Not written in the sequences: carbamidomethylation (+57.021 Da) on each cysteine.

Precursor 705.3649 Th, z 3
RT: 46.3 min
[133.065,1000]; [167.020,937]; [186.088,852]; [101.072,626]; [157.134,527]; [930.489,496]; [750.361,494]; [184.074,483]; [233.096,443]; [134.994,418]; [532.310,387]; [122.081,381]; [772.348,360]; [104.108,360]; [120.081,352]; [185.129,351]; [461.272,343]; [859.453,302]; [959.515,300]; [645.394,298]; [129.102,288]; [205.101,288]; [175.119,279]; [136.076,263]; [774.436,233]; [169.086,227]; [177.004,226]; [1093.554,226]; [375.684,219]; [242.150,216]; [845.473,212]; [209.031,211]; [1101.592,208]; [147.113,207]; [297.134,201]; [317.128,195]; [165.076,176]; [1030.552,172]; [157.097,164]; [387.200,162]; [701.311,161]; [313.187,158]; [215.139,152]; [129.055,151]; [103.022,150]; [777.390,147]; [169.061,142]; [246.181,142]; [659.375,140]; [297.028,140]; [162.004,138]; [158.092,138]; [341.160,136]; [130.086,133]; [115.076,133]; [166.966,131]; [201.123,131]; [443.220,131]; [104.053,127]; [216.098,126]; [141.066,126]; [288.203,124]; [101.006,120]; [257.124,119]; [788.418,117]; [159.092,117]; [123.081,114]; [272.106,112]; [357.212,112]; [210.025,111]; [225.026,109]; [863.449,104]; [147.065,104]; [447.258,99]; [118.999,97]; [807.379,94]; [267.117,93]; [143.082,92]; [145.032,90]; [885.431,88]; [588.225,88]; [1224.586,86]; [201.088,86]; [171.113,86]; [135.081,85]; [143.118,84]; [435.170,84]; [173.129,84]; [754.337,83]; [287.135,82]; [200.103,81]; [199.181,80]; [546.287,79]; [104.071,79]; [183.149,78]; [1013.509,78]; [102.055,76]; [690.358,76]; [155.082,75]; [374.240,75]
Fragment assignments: 147.113 y1 +K; 246.181 y2 +V; 374.240 y3 +Q; 461.272 y4 +S; 532.310 y5 +A; 645.394 y6 +L; 774.436 y7 +E; 845.473 y8 +A; 959.515 y9 +N; 1030.552 y10 +A; 1101.592 y11 +A; 185.129 b2 +AL; 313.187 b3 +Q; 701.311 b7; 772.348 b8 +A; 885.431 b9 +L; 129.102 y1-H2O; 130.086 y1-NH3; 357.212 y3-NH3; 754.337 b8-H2O; 157.134 a2; 257.124 internal-AAN; 287.135 internal-ASQ; 101.072 immonium Q; 102.055 immonium E
Proposed peptides:
1. ALQGDTDALQAANAELASQVK, 0.99
Modified residues: none
Mass error: +3.7 ppm
Explained intensity: 28%
Precursor neutral mass: 2113.073 Da
Order taken from the database: A1-L2, G4-D7
Probably co-isolated: ANMYAAELEELR/2 at m/z 705.34, with 175.119 y1; 186.088 b2; 288.203 y2; 317.128 b3; 546.287 y4; 659.375 y5; 788.418 y6; 859.453 y7; 930.489 y8; 1093.554 y9; 1224.586 y10

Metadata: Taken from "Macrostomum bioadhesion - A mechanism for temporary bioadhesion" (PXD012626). The sample material stems from Macrostomum lignano. Experimental condition: strain: DV1. Digestion protease: trypsin. The fragmentation method was HCD, and the measurements were made on Q Exactive.